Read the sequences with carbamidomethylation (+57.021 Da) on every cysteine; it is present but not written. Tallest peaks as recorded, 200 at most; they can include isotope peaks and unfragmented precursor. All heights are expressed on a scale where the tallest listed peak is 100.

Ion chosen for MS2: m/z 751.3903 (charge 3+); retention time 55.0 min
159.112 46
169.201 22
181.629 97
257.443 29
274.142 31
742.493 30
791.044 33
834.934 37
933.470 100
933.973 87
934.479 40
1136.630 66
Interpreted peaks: 742.493 -> y6 | 1136.630 -> y9 +PCH | 933.470 -> y16^2 | 274.142 -> b3 +SVS | 159.112 -> a2 | 933.973 -> y16^2+i | 934.479 -> y16^2+2i
Peptide matches:
  SVSLPTLDSSEPCHIEVILR	60%
Measured neutral mass: 2251.149 Da

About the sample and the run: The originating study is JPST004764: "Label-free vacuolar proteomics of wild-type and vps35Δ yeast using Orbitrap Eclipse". The biological source of the sample is Saccharomyces cerevisiae. The study asks which proteins, especially retromer cargoes, accumulate in the vacuole when the retromer subunit Vps35 is missing. Vacuoles were isolated from wild-type and vps35 deletion budding yeast grown to stationary phase and compared by label-free proteomics. Sample details: strain: BY4741; material: isolated vacuoles; genotype: vps35 deletion; time: stationary phase. Digestion enzyme: trypsin. Recorded with HCD fragmentation (instrument: Orbitrap Eclipse).